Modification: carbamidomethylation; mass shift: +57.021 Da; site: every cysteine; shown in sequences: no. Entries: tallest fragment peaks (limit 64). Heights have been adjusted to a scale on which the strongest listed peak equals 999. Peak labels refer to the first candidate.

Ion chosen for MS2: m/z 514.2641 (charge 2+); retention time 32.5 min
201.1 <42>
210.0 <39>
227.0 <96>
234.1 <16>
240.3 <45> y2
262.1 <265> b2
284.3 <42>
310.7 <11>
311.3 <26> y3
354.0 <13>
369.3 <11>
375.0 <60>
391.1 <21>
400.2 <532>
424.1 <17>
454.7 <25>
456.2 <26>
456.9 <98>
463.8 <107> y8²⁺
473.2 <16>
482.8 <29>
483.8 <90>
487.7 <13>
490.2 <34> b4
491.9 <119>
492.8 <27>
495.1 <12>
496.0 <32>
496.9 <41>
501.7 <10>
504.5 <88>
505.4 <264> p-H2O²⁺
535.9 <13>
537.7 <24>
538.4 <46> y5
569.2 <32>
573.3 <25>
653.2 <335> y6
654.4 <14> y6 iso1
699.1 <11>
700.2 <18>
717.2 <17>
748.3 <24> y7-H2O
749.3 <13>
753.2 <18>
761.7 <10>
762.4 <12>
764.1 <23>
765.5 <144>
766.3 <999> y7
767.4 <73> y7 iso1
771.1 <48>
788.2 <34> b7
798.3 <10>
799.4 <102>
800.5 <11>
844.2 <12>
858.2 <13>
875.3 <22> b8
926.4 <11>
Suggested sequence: TCLDNLASK[Label:13C(6)]
Estimated confidence: high, 99%
PTMs: a heavy SILAC label on K9; Molecular formula: C35[13C]6H72N12O16S; Calculated monoisotopic mass: 1026.5111 Da; Precursor error: +2.5 ppm; Backbone bonds with an ion: 7 of 8; Protein: Ras GTPase-activating-like protein IQGAP1 (Iqgap1, Q9JKF1); Location: 1533-1541; Observed mass: 1026.514 Da

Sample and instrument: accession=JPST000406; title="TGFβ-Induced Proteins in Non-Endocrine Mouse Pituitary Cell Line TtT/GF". The sample material stems from Mus musculus. Conditions of this sample: strain: TtT/GF; material: cultured cells; silac mix: vehicle (light) and TGFβ (heavy); fraction: fraction 8. Digestion: trypsin. Spectrometer: LTQ Orbitrap. Low-resolution MS/MS; allow 0.5 m/z on fragment masses.